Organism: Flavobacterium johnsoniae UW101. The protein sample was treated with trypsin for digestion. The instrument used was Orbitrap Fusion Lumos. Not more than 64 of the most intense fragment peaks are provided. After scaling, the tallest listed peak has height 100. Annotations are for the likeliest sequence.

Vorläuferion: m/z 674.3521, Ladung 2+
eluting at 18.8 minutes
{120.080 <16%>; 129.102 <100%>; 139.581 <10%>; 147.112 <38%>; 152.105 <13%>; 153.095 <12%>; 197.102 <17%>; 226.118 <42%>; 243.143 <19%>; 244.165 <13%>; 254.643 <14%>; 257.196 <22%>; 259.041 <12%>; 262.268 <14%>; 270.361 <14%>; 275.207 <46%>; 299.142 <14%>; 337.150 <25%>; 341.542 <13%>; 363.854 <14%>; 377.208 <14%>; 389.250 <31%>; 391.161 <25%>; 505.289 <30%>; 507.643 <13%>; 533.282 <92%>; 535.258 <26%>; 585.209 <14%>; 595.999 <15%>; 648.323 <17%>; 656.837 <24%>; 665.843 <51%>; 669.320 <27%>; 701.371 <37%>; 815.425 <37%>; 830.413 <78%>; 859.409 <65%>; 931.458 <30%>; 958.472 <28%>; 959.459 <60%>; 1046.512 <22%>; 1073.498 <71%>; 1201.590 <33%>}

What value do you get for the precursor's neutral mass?
It is 1346.690 Da, since (m/z − 1.00728) × 2 gives that value.

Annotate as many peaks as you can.
147.112 [y1 +K] | 275.207 [y2 +K] | 389.250 [y3 +N] | 815.425 [y7] | 533.282 [b5] | 701.371 [b7 +PA] | 830.413 [b8 +E] | 959.459 [b9 +E] | 1073.498 [b10 +N] | 1201.590 [b11 +K] | 129.102 [y1-H2O] | 257.196 [y2-H2O] | 197.102 [b2-NH3] | 505.289 [a5] | 931.458 [a9] | 665.843 [prec-NH3++] | 243.143 [internal NK] | 669.320 [internal PAEENK]

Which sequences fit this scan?
GRGYVPAEENKK
How sure: 99%

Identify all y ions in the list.
y1, y2, y3 and y7.

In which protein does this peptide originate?
DNA-directed RNA polymerase subunit alpha (rpoA, A5FN15), residues 149 to 160.

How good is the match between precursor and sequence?
By calculation the m/z is 674.3544, which means an error of -3.4 ppm.

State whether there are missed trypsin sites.
Missed sites: 2, after R2 and K11.